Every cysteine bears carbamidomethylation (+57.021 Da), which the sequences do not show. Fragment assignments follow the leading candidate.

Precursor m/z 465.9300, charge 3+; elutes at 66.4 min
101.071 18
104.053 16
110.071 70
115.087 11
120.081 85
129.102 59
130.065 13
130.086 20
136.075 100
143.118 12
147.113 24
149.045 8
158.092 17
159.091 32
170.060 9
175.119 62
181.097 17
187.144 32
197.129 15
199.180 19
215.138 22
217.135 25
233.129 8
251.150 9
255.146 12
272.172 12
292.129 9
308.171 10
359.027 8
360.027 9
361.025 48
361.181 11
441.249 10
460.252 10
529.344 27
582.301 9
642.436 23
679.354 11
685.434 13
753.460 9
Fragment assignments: 175.119 -> y1 +R; 361.181 -> y3 +AD; 181.097 -> y3++; 460.252 -> y4 +V; 158.092 -> y1-NH3; 129.102 -> a2; 308.171 -> int HGL; 110.071 -> H immonium; 136.075 -> Y immonium
Shortlist: {"VGLVHGLPYVADR": "90%"}
Chemical formula: C64H102N18O17
Theoretical neutral mass: 1394.7670 Da
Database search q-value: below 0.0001
Protein match: Ceramide glucosyltransferase (UGCG, Q16739)
Location: 165-177
Precursor neutral mass: 1394.768 Da

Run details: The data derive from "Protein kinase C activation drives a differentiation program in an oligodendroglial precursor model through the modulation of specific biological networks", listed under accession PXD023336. In terms of species, the sample is from Homo sapiens. Sample details: strain: MO3.13 oligodendroglial cell line; material: cells; treatment: untreated control; medium: DMEM high glucose with 10% FBS. For digestion, trypsin was used. Data were collected with HCD fragmentation on Q Exactive.